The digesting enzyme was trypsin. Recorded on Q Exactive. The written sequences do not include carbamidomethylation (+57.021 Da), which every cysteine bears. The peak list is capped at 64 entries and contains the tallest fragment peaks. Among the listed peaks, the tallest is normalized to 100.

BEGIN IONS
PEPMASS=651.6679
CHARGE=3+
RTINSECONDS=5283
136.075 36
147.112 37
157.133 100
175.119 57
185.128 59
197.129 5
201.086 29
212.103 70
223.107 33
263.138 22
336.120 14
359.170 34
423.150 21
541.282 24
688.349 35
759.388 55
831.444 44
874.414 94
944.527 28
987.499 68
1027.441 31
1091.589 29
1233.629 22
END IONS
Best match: LASYGDIFVLDAFGTAHR (prob. 90%)
Chemical formula: C90H133N23O26
Error: +1.4 ppm
Backbone bonds with an ion: 8 of 17
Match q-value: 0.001
Peaks accounted for:
m/z 136.075: immonium Y
m/z 157.133: a(2)
m/z 175.119: y(1)
m/z 185.128: b(2)
m/z 336.120: YGD internal
m/z 423.150: SYGD internal
m/z 541.282: y(5)
m/z 688.349: y(6)
m/z 759.388: y(7)
m/z 874.414: y(8)
m/z 987.499: y(9)
m/z 1233.629: y(11)